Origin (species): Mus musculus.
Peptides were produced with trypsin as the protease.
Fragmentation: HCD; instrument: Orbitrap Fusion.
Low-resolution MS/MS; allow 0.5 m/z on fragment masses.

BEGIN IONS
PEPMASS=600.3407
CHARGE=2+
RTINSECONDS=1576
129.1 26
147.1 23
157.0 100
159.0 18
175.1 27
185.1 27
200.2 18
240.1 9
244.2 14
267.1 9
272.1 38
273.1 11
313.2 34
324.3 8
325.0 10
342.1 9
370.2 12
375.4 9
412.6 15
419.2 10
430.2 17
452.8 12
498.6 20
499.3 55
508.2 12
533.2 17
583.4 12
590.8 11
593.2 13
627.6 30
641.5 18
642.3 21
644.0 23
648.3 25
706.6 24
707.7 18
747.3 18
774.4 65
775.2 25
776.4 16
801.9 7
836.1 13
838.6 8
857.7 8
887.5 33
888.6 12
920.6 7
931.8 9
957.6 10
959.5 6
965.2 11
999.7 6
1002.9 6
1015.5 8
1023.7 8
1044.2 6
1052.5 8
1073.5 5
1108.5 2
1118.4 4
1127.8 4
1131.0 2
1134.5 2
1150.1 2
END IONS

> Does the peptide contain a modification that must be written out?
No, none.

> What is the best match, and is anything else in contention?
LAQILQNGSQK - 0.99

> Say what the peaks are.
{"y1-18": 129.1, "y1": 147.1, "a2": 157.0, "b2": 185.1, "y5(2+)": 267.1, "b3": 313.2, "y4": 419.2, "y9-18(2+)": 499.3, "y9(2+)": 508.2, "y5": 533.2, "y7": 774.4, "y7 13C": 775.2, "b8": 838.6, "y8": 887.5, "y8 13C": 888.6, "y9": 1015.5}

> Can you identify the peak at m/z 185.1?
That peak, m/z 185.1, is b2: the first 2 residues (LA), charge 1+.

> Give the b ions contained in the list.
b2, b3 and b8.

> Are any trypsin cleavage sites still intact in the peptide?
There are none.